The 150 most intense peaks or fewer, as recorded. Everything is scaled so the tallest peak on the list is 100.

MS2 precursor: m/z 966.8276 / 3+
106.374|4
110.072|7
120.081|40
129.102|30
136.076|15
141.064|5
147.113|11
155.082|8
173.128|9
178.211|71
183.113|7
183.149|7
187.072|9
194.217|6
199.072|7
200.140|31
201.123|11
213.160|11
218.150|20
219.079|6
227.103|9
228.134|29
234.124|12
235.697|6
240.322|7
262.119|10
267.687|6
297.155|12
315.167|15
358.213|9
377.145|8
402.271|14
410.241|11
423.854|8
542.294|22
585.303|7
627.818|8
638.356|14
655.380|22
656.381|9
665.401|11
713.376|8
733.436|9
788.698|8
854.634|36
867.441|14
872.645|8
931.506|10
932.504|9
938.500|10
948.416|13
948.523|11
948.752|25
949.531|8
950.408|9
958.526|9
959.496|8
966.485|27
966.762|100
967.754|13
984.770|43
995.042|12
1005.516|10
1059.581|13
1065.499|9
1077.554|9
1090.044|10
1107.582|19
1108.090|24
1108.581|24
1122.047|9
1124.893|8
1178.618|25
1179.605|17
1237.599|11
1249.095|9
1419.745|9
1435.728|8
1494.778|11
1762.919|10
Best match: unassigned
Observed mass: 2897.461 Da

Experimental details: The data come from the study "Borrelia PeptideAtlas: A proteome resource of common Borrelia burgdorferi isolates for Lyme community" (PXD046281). The sample originates from Borreliella burgdorferi. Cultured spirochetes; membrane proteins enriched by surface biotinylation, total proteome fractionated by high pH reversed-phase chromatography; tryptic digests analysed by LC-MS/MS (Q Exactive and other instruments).